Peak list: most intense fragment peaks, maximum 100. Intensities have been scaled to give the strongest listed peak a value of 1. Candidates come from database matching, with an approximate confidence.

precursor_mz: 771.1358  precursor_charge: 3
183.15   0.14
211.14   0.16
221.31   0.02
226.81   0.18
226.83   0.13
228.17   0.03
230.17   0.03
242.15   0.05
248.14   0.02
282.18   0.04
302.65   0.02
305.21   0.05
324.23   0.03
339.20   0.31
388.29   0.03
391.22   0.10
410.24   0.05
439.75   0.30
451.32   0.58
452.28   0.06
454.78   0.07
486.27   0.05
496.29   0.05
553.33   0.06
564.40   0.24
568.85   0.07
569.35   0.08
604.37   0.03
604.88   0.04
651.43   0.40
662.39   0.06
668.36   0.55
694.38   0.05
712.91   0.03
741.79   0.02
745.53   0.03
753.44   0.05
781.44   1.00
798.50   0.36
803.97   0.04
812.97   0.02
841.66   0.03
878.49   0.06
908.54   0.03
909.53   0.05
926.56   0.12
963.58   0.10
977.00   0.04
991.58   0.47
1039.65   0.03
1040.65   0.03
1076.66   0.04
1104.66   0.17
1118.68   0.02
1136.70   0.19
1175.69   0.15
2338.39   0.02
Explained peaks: 183.15 (int. LP-CO) | 211.14 (int. LP) | 242.15 (int. LQ) | 282.18 (int. IAP) | 305.21 (cleaved tag) | 324.23 (int. LPL) | 339.20 (int. PLQ) | 410.24 (int. APLQ) | 451.32 (y1) | 452.28 (b1) | 454.78 (y5-H2O^2) | 486.27 (int. PLQF) | 553.33 (b2) | 564.40 (y2) | 568.85 (y7^2) | 569.35 (y7^2 iso1) | 604.37 (y8^2) | 604.88 (y8^2 iso1) | 651.43 (y3) | 668.36 (b3) | 753.44 (a4) | 781.44 (b4) | 798.50 (y4) | 878.49 (b5) | 909.53 (y5-NH3) | 926.56 (y5) | 963.58 (a6) | 991.58 (b6) | 1039.65 (y6) | 1040.65 (y6 iso1) | 1076.66 (a7) | 1104.66 (b7) | 1118.68 (y7-H2O) | 1136.70 (y7) | 1175.69 (b8)
Candidate: [TMTpro]-FTDLPLIAPLQFSLK[TMTpro] (99%)
Modified residues: a TMTpro tag on the N-terminus and a TMTpro tag on K15
Theoretical neutral mass: 2310.3848 Da
Error: +0.3 ppm
Matched intensity: 82%
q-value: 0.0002
From protein: DEAD-box ATP-dependent RNA helicase RhpA (rhlE, Q6MR64)
Order taken from the database: none

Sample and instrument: The sample was obtained from Bdellovibrio bacteriovorus HD100. Experimental condition: strain: HD100 and K-12 MG1655; material: cell pellet; genotype: wild type; medium: Ca/HEPES buffer. For digestion, trypsin was used. Measurements were performed with Orbitrap Fusion Lumos as the instrument.